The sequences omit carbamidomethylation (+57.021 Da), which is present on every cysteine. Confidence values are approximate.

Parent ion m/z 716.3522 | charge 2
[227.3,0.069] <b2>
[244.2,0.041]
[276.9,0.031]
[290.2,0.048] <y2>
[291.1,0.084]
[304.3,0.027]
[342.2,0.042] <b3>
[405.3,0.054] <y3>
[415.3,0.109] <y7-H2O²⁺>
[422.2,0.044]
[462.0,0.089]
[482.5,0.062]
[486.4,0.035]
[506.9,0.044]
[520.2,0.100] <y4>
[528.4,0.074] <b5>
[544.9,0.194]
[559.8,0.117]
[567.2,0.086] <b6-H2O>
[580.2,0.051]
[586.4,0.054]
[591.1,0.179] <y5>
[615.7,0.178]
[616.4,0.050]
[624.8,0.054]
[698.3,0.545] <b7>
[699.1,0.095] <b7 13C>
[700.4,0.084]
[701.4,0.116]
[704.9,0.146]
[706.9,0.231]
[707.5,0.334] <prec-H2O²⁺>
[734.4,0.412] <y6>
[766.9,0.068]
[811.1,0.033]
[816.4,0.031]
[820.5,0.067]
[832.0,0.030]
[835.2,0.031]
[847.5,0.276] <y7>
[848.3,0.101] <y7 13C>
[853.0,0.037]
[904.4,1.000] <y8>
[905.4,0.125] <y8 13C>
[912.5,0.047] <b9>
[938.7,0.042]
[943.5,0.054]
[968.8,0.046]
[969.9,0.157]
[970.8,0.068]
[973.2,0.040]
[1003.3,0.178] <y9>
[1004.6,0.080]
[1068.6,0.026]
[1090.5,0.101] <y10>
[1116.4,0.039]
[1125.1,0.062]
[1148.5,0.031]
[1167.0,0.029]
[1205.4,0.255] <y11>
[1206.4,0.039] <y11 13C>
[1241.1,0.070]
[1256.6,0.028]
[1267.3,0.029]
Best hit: ILDSVGIE[Methyl]ADDDR (0.90)
Mods: methylation on E8 | Explained intensity: 60% | Backbone bonds with an ion: 10 of 12 | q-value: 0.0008 | Protein match: Large ribosomal subunit protein P2 (RPLP2, P05387) | Species: Homo sapiens

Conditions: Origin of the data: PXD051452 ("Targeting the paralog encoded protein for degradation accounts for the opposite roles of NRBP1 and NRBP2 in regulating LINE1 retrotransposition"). This sample is of Homo sapiens origin. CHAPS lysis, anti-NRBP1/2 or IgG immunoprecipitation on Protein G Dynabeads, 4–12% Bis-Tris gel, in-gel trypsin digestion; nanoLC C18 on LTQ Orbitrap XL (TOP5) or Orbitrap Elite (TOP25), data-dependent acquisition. Recorded for this sample: strain: MCF-7; material: cells; extract: immunoprecipitate, in-gel trypsin digest. enzyme=trypsin. Fragment masses are of low resolution, good to about 0.5 m/z.